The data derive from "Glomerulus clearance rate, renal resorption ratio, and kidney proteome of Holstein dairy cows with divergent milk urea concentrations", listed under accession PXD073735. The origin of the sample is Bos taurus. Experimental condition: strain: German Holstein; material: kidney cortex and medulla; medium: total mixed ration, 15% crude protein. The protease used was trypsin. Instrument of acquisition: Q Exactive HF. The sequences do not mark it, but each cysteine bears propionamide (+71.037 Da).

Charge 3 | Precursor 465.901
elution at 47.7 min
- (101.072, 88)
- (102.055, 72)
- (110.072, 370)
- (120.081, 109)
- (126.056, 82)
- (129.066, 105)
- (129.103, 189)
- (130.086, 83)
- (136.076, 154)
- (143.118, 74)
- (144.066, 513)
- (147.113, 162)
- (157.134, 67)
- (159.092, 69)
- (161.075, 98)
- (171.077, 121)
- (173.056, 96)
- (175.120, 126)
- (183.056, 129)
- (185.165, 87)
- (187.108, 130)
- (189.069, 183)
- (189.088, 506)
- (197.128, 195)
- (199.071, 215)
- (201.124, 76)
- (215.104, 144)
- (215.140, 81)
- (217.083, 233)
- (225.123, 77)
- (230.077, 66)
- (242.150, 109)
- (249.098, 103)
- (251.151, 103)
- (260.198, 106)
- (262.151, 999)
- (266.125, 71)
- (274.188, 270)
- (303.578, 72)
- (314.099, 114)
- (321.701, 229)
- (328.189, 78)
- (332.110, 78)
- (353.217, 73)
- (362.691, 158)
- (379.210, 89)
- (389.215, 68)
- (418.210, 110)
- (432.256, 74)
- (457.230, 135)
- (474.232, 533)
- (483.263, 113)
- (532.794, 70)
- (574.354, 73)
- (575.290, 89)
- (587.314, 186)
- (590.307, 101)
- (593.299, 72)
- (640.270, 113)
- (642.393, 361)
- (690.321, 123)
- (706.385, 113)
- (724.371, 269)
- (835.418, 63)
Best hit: DTDVLQHLPDSR 0.99
Modified residues: none; Chemical formula: C58H94N18O22; Calculated monoisotopic mass: 1394.6790 Da; Cleavages seen: 8 of 11; Organism: Bos taurus; Measured neutral mass: 1394.681 Da
Fragment matches: 175.120 (y1); 262.151 (y2); 474.232 (y4); 587.314 (y5); 724.371 (y6); 362.691 (y6^2); 483.263 (y8^2); 532.794 (y9^2); 590.307 (y10^2); 217.083 (b2); 332.110 (b3); 418.210 (y7-NH3^2); 199.071 (b2-H2O); 314.099 (b3-H2O); 189.088 (a2); 187.108 (internal DV-CO); 215.104 (internal DV); 242.150 (internal LQ); 251.151 (internal HL); 266.125 (internal QH); 328.189 (internal DVL); 379.210 (internal LQH); 101.072 (imm(Q)); 110.072 (imm(H))